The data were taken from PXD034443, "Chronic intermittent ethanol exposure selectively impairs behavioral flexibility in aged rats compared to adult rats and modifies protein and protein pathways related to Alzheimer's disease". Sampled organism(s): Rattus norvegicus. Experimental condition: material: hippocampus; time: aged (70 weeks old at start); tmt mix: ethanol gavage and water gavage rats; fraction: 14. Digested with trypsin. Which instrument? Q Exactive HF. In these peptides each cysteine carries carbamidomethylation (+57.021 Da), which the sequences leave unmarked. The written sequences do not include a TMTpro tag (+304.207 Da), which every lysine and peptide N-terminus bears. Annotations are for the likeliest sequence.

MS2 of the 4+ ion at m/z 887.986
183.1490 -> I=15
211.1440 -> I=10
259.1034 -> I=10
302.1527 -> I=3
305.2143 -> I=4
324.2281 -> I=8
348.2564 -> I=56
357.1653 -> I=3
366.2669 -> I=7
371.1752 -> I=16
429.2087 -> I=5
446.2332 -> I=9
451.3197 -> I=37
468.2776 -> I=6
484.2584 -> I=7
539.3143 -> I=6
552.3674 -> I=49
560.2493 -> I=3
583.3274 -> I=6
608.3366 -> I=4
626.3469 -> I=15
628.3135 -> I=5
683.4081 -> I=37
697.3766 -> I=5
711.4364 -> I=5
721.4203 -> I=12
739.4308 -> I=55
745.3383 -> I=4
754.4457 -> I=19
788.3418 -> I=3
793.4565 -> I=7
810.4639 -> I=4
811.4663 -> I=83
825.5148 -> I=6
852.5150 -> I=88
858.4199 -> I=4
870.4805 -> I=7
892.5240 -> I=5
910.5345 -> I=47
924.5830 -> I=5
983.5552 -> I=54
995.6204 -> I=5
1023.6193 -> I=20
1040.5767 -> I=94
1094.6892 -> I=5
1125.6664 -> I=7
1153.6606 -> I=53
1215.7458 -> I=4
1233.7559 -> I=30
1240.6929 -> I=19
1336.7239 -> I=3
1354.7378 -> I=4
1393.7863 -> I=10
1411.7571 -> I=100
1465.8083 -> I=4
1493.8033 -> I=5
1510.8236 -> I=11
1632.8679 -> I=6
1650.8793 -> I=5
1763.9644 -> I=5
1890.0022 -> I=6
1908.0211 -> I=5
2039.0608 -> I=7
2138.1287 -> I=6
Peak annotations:
183.1490  internal PI-28
211.1440  internal PI
259.1034  internal SNG
302.1527  internal LMG
305.2143  intact tag
324.2281  internal PII
371.1752  internal CPI
451.3197  y(1)
468.2776  b(1)
484.2584  internal CPII
539.3143  b(2)
552.3674  y(2)
608.3366  b(3)-18
626.3469  b(3)
683.4081  y(3)
711.4364  a(4)
721.4203  b(4)-18
739.4308  b(4)
754.4457  y(4)
793.4565  y(5)-18
811.4663  y(5)
852.5150  b(5)
892.5240  y(6)-18
910.5345  y(6)
983.5552  b(6)
1023.6193  y(7)
1040.5767  b(7)
1125.6664  a(8)
1153.6606  b(8)
1215.7458  y(9)-18
1233.7559  y(9)
1240.6929  b(9)
1336.7239  b(10)-18
1354.7378  b(10)
1393.7863  y(10)
1411.7571  b(11)
1493.8033  b(12)-17
1510.8236  b(12)
1650.8793  b(14)-18
1763.9644  b(15)-18
1908.0211  b(17)-18
2039.0608  b(18)-18
Plausible peptides:
1. YASILMGISNGVGTLSGMVCPIIVGAMTK: low, 55%
2. YASILMGISNGVGTLSGMVCPLIVGAMTK: low, 40%
Leucine and isoleucine cannot be told apart here.
Measured neutral mass: 3547.915 Da